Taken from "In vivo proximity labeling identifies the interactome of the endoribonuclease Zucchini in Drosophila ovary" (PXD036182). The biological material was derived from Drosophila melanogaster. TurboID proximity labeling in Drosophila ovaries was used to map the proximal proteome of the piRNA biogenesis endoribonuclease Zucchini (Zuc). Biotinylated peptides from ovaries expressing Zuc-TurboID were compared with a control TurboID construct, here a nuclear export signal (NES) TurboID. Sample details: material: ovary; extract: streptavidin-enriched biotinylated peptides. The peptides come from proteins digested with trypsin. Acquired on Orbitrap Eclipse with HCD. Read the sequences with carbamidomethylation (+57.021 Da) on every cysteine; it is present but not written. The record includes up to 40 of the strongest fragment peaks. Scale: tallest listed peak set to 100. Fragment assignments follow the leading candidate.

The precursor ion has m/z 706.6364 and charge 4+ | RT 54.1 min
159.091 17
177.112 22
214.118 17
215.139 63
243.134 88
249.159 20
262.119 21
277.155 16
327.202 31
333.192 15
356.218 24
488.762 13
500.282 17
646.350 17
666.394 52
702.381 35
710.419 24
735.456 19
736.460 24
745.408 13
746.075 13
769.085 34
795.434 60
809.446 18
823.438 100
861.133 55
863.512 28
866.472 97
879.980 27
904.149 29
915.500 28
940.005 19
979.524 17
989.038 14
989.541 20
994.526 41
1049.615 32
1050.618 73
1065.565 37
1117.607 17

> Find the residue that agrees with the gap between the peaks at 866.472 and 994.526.
The match is glutamine (Q): gap 128.054, residue mass 128.059.

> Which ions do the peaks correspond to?
a2 215.139
b2 243.134
internal-LY-CO 249.159
internal-LY 277.155
b3 356.218
y8-H2O 2+ 488.762
b9-H2O 2+ 500.282
y5 666.394
y20 3+ 745.408
y21 3+ 769.085
y6 795.434
b15 2+ 823.438
y23 3+ 861.133
y7 866.472
b16 2+ 879.980
y24 3+ 904.149
b17 2+ 915.500
b18 2+ 979.524
y18 2+ 989.038
y18 2+ isotope 989.541
y8 994.526
y9 1065.565
y20 2+ 1117.607

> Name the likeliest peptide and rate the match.
1. IELYAEKVAARGLCAIAQAESLRYK: 99%

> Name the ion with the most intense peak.
The ion b15 2+ accounts for m/z 823.438: the first 15 residues (IELYAEKVAARGLCA), charge 2+.